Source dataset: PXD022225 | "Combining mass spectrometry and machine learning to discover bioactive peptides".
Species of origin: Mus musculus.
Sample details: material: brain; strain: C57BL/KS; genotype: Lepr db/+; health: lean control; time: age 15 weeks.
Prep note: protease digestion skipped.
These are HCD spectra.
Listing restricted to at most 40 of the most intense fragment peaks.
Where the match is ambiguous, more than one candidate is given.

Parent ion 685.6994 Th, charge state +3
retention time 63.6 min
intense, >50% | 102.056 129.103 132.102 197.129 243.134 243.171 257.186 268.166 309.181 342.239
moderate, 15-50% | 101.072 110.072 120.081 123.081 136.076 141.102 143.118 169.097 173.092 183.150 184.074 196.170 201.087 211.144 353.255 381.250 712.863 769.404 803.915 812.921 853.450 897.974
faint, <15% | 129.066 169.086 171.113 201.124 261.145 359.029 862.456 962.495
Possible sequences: {"APVISAEKAYHEQLSVAEI": "99%"}
Matched intensity: 62% | Precursor neutral mass: 2054.076 Da | Order taken from the database: A1-P2, S5-Q13
Assignments: 101.07 (immonium Q) | 102.06 (immonium E) | 110.07 (immonium H) | 132.10 (y1) | 136.08 (immonium Y) | 141.10 (a2) | 143.12 (internal-VA-CO) | 169.10 (b2) | 171.11 (internal-VA) | 173.09 (internal-AE-CO) | 197.13 (internal-PV) | 201.09 (internal-AE) | 201.12 (internal-IS) | 243.13 (y2-H2O) | 261.15 (y2) | 268.17 (b3) | 353.26 (a4) | 381.25 (b4) | 712.86 (b13++) | 769.40 (b14++) | 803.92 (b15-H2O++) | 812.92 (b15++) | 853.45 (b16-H2O++) | 862.46 (b16++) | 897.97 (b17++) | 962.50 (b18++)